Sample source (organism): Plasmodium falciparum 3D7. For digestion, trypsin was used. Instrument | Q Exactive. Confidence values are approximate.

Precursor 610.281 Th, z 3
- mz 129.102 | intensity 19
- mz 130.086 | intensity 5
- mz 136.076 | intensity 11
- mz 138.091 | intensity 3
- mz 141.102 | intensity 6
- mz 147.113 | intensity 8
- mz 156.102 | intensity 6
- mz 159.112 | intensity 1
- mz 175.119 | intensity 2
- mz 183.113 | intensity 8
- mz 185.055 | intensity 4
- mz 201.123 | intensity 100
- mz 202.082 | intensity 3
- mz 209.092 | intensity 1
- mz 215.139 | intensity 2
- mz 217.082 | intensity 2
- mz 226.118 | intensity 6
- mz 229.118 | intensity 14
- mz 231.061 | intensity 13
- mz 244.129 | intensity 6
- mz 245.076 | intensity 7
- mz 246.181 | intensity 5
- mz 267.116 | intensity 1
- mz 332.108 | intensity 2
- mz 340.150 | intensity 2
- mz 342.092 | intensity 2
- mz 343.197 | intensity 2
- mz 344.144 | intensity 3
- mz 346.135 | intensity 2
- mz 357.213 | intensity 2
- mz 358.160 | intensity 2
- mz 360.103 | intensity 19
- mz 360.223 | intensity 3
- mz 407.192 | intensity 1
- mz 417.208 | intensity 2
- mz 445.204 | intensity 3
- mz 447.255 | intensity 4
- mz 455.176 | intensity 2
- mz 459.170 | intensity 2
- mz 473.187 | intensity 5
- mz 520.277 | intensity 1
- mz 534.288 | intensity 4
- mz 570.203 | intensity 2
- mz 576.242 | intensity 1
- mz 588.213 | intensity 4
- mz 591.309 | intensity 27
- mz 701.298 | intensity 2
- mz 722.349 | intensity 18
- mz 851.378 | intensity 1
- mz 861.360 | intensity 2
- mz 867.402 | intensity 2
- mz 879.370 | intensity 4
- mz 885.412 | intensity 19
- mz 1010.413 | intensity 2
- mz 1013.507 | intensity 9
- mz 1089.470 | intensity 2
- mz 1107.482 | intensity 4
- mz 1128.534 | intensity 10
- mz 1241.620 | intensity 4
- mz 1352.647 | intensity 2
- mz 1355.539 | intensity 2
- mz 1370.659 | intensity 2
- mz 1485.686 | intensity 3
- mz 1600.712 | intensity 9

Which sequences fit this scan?
DLDDELDKYMGSSNVK
How sure: high

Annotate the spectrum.
129.10 → y(1)-H2O
130.09 → y(1)-NH3
136.08 → immonium Y
147.11 → y(1)
201.12 → a(2)
202.08 → internal SN
217.08 → internal DE-CO
229.12 → b(2)
231.06 → internal DD
244.13 → internal DK
245.08 → internal DE
246.18 → y(2)
340.15 → internal DEL-H2O
342.09 → internal DDE-H2O
343.20 → y(3)-NH3
344.14 → b(3)
346.14 → internal GSSN
357.21 → internal LDK
358.16 → internal DEL
360.10 → internal DDE
360.22 → y(3)
407.19 → internal DKY
447.26 → y(4)
459.17 → b(4)
473.19 → internal LDDE
520.28 → internal LDKY
534.29 → y(5)
570.20 → b(5)-H2O
588.21 → b(5)
591.31 → y(6)
701.30 → b(6)
722.35 → y(7)
867.40 → y(8)-H2O
885.41 → y(8)
1013.51 → y(9)
1089.47 → b(9)-H2O
1107.48 → b(9)
1128.53 → y(10)
1241.62 → y(11)
1352.65 → y(12)-H2O
1370.66 → y(12)
1485.69 → y(13)
1600.71 → y(14)

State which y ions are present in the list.
y1, y2, y3, y4, y5, y6, y7, y8, y9, y10, y11, y12, y13 and y14.

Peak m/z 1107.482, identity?
The signal at m/z 1107.482 corresponds to b(9), namely the first 9 residues (DLDDELDKY), charge 1+.

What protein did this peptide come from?
FoP domain-containing protein, putative (PF3D7_0519700, C0H4F1), residues 147 to 162.

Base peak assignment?
That's a(2) at m/z 201.123, in other words the first 2 residues (DL), charge 1+, minus CO.